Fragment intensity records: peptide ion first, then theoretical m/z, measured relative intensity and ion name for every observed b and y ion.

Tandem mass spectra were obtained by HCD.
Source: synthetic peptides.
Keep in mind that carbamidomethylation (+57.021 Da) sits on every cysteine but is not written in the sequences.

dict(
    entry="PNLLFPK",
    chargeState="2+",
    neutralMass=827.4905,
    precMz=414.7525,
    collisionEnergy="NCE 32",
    productMz=[731.445, 617.402, 585.340, 504.318, 438.271, 391.234, 325.187, 244.166, 212.103, 147.113],
    y=[200, 120, 40, 90, 110, 310, 300, 999, 430, 170],
    ann=["y6", "y5", "b5", "y4", "b4", "y3", "b3", "y2", "b2", "y1"]
)

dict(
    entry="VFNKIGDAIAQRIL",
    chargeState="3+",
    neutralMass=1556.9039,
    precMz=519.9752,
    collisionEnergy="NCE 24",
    productMz=[1069.636, 958.536, 956.552, 845.452, 784.504, 774.414, 729.925, 713.912, 713.467, 656.391, 600.383, 599.369, 529.346, 515.290, 489.282, 479.771, 423.229, 401.287, 387.711, 361.187, 357.237, 300.695, 265.176, 247.144, 245.186, 132.102],
    y=[20, 60, 30, 460, 30, 40, 410, 60, 90, 599, 999, 20, 330, 30, 10, 60, 140, 70, 20, 10, 80, 160, 10, 130, 10, 30],
    ann=["y10", "b9", "y9", "b8", "y7", "b7", "y13^2+", "b13^2+", "y6", "y12^2+", "y5", "y11^2+", "y4", "b10^2+", "b4", "b9^2+", "b8^2+", "y3", "b7^2+", "b3", "y6^2+", "y5^2+", "y4^2+", "b2", "y2", "y1"]
)

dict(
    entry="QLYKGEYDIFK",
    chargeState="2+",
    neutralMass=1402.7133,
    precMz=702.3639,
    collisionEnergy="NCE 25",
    productMz=[1257.615, 1162.578, 1110.547, 999.515, 997.463, 871.420, 685.356, 638.335, 581.793, 522.292, 500.261, 407.265, 405.213, 294.181, 242.150, 147.113],
    y=[143, 642, 214, 428, 214, 999, 285, 214, 428, 71, 143, 500, 285, 785, 500, 500],
    ann=["b10", "y9", "b9", "y8", "b8", "y7", "y5", "y10^2+", "y9^2+", "y4", "y8^2+", "y3", "b3", "y2", "b2", "y1"]
)

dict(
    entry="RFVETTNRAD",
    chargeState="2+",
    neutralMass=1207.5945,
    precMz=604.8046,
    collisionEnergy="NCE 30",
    productMz=[1052.501, 905.432, 848.426, 806.364, 734.383, 677.321, 633.336, 576.274, 538.286, 532.288, 502.767, 403.245, 304.177, 205.082, 134.045],
    y=[310, 120, 90, 80, 90, 210, 90, 50, 829, 320, 999, 110, 60, 110, 40],
    ann=["y9", "y8", "b7", "y7", "b6", "y6", "b5", "y5", "b9^2+", "b4", "b8^2+", "b3", "b2", "y2", "y1"]
)

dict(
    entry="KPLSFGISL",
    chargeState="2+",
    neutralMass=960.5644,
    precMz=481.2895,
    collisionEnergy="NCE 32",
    productMz=[830.477, 743.445, 630.361, 573.340, 426.271, 415.742, 339.239, 226.155, 219.134, 132.102],
    y=[190, 639, 460, 70, 70, 40, 120, 50, 999, 539],
    ann=["b8", "b7", "b6", "b5", "b4", "b8^2+", "b3", "b2", "y2", "y1"]
)

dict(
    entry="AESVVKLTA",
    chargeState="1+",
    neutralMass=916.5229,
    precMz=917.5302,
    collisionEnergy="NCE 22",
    productMz=[828.483, 727.435, 717.451, 630.419, 614.351, 531.350, 486.256, 432.282, 387.187, 288.119],
    y=[500, 999, 60, 20, 120, 90, 240, 230, 100, 10],
    ann=["b8", "b7", "y7", "y6", "b6", "y5", "b5", "y4", "b4", "b3"]
)

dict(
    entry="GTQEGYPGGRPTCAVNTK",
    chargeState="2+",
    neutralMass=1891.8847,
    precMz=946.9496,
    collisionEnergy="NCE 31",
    productMz=[1645.739, 1531.696, 1477.722, 1257.637, 1160.584, 1003.459, 890.440, 873.897, 867.915, 803.886, 739.364, 710.854, 636.262, 629.322, 532.309, 473.199, 461.272, 416.178, 362.203, 287.135, 248.160, 147.113],
    y=[40, 160, 110, 999, 80, 210, 110, 40, 50, 130, 260, 90, 250, 430, 90, 160, 150, 150, 589, 90, 380, 180],
    ann=["b16", "b15", "y14", "y12", "y11", "b10", "y8", "b17^2+", "y16^2+", "y15^2+", "y14^2+", "y13^2+", "b6", "y12^2+", "y5", "b5", "y4", "b4", "y3", "b3", "y2", "y1"]
)

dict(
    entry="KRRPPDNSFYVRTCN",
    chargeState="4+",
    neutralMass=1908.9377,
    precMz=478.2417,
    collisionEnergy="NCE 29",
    productMz=[813.378, 812.372, 680.860, 649.309, 631.325, 593.302, 549.794, 539.958, 506.276, 476.260, 432.744, 406.690, 394.139, 375.722, 366.865, 325.158, 317.842, 293.091, 133.061],
    y=[70, 190, 20, 330, 470, 500, 999, 80, 220, 619, 100, 40, 20, 210, 10, 20, 40, 30, 230],
    ann=["y13^2+", "y6", "b11^2+", "y5", "b10^2+", "b14^3+", "b9^2+", "b13^3+", "b12^3+", "b8^2+", "b7^2+", "y6^2+", "y3", "b6^2+", "b9^3+", "y5^2+", "b8^3+", "y2", "y1"]
)

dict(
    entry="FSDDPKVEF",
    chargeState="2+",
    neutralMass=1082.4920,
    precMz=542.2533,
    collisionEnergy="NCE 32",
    productMz=[936.431, 918.420, 849.399, 789.378, 734.372, 690.309, 619.345, 562.214, 522.292, 465.162, 459.714, 394.197, 350.135, 295.129, 235.108, 166.086],
    y=[310, 190, 160, 120, 60, 70, 999, 30, 70, 120, 10, 30, 50, 20, 330, 549],
    ann=["y8", "b8", "y7", "b7", "y6", "b6", "y5", "b5", "y4", "b4", "b8^2+", "y3", "b3", "y2", "b2", "y1"]
)

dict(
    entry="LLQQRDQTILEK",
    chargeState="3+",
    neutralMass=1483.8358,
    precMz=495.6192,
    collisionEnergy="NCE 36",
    productMz=[1130.616, 1096.611, 983.527, 846.457, 731.430, 686.383, 629.841, 603.371, 565.812, 502.324, 501.783, 492.267, 389.239, 276.155, 227.175, 147.113],
    y=[35, 302, 883, 35, 46, 581, 964, 58, 302, 139, 46, 58, 801, 767, 430, 999],
    ann=["y9", "b9", "b8", "y7", "y6", "y11^2+", "y10^2+", "y5", "y9^2+", "y4", "y8^2+", "b8^2+", "y3", "y2", "b2", "y1"]
)

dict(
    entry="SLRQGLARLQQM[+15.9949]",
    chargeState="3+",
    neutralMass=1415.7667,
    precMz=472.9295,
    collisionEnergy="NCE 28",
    productMz=[762.393, 691.356, 655.389, 626.368, 608.833, 562.338, 542.305, 498.309, 441.767, 357.224, 328.198, 294.112, 201.123, 166.053],
    y=[60, 30, 40, 859, 70, 999, 90, 130, 200, 30, 60, 60, 40, 310],
    ann=["y6", "y5", "b6", "b11^2+", "y10^2+", "b10^2+", "b5", "b9^2+", "b8^2+", "b3", "b6^2+", "y2", "b2", "y1"]
)

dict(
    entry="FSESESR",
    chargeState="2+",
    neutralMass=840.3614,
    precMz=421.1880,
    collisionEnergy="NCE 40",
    productMz=[694.300, 607.268, 478.226, 391.194, 262.151, 235.108, 175.119],
    y=[999, 500, 609, 90, 939, 100, 440],
    ann=["y6", "y5", "y4", "y3", "y2", "b2", "y1"]
)

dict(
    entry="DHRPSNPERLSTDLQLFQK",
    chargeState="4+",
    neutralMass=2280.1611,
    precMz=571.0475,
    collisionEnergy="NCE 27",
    productMz=[930.472, 873.930, 809.900, 787.930, 753.358, 707.322, 695.845, 677.032, 663.382, 582.955, 540.269, 535.324, 525.623, 502.575, 422.240, 354.165, 253.093, 147.113],
    y=[200, 699, 500, 300, 999, 100, 200, 300, 300, 400, 200, 599, 100, 500, 300, 200, 200, 200],
    ann=["b16^2+", "b15^2+", "b14^2+", "y13^2+", "b13^2+", "b6", "b12^2+", "y17^3+", "y5", "b15^3+", "b14^3+", "y4", "y13^3+", "b13^3+", "y3", "b6^2+", "b2", "y1"]
)